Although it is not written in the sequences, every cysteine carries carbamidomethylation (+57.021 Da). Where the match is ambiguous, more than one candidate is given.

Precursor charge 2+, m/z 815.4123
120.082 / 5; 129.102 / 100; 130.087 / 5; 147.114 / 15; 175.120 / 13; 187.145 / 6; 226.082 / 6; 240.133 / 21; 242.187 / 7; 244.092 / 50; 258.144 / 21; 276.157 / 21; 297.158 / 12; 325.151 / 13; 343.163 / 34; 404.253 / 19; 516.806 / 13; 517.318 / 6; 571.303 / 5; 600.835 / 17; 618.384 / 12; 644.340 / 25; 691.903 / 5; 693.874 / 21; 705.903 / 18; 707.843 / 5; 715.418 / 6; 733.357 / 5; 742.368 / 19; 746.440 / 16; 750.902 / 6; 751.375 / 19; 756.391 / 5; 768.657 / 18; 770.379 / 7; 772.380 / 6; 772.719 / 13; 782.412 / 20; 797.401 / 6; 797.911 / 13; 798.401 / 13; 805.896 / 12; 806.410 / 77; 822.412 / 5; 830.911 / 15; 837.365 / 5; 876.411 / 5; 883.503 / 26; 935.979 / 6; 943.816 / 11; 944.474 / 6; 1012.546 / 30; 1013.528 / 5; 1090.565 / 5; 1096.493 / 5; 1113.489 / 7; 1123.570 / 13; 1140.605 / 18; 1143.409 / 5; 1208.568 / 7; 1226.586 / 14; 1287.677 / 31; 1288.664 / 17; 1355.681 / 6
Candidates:
#1 ENVFQEHQTLKEK (0.90)
Modified residues: none | Intensity explained: 64% | Bond coverage: 12 of 12 | Organism: Homo sapiens | Measured neutral mass: 1628.810 Da | Order taken from the database: none
Matched peaks: immonium F 120.082; y1-H2O 129.102; y1-NH3 130.087; y1 147.114; b2-H2O 226.082; LK internal 242.187; b2 244.092; y2-H2O 258.144; y2 276.157; b3-H2O 325.151; b3 343.163; y3 404.253; y5 618.384; y10++ 644.340; y11++ 693.874; b12-H2O++ 733.357; b12++ 742.368; y6 746.440; y12++ 750.902; p-H2O++ 806.410; y7 883.503; y8 1012.546; b9 1113.489; y9-NH3 1123.570; y9 1140.605; b10-H2O 1208.568; b10 1226.586; y10 1287.677

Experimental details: Species sampled: Homo sapiens. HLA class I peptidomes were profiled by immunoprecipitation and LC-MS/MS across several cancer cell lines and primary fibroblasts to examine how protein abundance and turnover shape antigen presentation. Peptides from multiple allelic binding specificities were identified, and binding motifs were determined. Conditions of this sample: strain: HCC1143; material: cells; extract: HLA class I bound peptides (immunoprecipitation); method: Q Exactive. Dissociation method: HCD.